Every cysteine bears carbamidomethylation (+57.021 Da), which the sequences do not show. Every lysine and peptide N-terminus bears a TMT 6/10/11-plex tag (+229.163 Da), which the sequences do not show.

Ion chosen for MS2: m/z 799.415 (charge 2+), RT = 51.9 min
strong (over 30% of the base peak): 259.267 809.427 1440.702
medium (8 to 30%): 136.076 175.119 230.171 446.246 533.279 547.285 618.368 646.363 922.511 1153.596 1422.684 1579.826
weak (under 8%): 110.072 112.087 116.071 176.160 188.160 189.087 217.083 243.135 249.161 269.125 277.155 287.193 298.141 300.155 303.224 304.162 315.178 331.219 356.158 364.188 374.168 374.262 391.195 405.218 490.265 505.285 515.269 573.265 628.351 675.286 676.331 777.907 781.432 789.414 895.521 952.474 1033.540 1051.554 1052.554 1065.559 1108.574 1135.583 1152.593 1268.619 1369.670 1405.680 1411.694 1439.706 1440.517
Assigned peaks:
- y1, 175.119
- y2, 304.162
- y3, 391.195
- y4, 490.265
- y5, 547.285
- y6, 676.331
- y7, 789.414
- y8, 952.474
- y9, 1065.559
- y10, 1152.593
- b1, 331.219
- b2, 446.246
- b3, 533.279
- b4, 646.363
- b5, 809.427
- b6, 922.511
- b7, 1051.554
- b8, 1108.574
- y3-NH3, 374.168
- b3-H2O, 515.269
- b4-H2O, 628.351
- b7-H2O, 1033.540
- a1, 303.224
- a3, 505.285
- a4, 618.368
- a5, 781.432
- internal SE-CO, 189.087
- internal SE, 217.083
- internal IE, 243.135
- internal LY-CO, 249.161
- internal LY, 277.155
- internal IEG, 300.155
- internal SLY, 364.188
- R-NH3 immonium, 112.087
- Y immonium, 136.076
- intact tag, 230.171
Suggested sequence: TDSLYIEGVSER (almost certain, 99%)
Mods: only the fixed ones | Theoretical neutral mass: 1596.8198 Da | Explained intensity: 52% | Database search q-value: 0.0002 | From protein: DNA-directed RNA polymerase subunit epsilon (rpoY, O31718) | Order not fixed by the main ion series: none

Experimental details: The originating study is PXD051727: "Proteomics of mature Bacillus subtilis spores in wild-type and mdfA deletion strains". Material from Bacillus subtilis PY79 was analysed. Sample conditions: strain: PY79; material: mature spores; extract: high pH reversed-phase peptide fraction; fraction: 1. Digestion was done with trypsin. Note that the instrument was Orbitrap Fusion.